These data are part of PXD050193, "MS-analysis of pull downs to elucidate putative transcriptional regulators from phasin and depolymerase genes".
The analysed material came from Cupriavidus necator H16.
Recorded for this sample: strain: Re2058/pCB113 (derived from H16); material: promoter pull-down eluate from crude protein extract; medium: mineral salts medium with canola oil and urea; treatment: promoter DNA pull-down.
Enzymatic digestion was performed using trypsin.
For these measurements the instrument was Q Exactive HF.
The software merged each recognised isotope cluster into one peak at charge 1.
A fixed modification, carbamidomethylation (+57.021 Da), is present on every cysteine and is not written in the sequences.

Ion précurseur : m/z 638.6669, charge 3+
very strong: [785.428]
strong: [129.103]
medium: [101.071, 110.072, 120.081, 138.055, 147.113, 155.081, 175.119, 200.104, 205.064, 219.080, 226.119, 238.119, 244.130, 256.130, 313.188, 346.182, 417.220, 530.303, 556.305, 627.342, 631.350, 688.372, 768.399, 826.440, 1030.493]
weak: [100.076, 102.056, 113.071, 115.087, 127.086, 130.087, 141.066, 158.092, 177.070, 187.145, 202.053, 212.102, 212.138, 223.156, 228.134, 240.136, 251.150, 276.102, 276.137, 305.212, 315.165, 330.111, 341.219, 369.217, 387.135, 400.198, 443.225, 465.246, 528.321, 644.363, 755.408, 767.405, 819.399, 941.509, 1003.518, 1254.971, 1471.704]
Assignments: 175.119: y1+, 346.182: y3+, 417.220: y4+, 530.303: y5+, 631.350: y6+, 688.372: y7+, 785.428: y8+, 941.509: y10+, 244.130: b2+, 315.165: b3+, 443.225: b4+, 556.305: b5+, 627.342: b6+, 755.408: b7+, 826.440: b8+, 1030.493: b10+, 158.092: y1-NH3+, 400.198: y4-NH3+, 767.405: y8-H2O+, 768.399: y8-NH3+, 226.119: b2-H2O+, 127.086: int(PG-CO), 155.081: int(PG), 177.070: int(M[Oxidation]G-CO), 200.104: int(AQ), 205.064: int(M[Oxidation]G), 219.080: int(AM[Oxidation]), 238.119: int(PGT-H2O), 256.130: int(PGT), 276.102: int(AM[Oxidation]G), 313.188: int(AQL), 101.071: immonium Q
Candidate peptides:
1. DKAQLAQAM[Oxidation]GVPGTLAGNR, 0.99
Elemental formula: C79H136N26O27S | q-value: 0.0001 | Precursor neutral mass: 1912.979 Da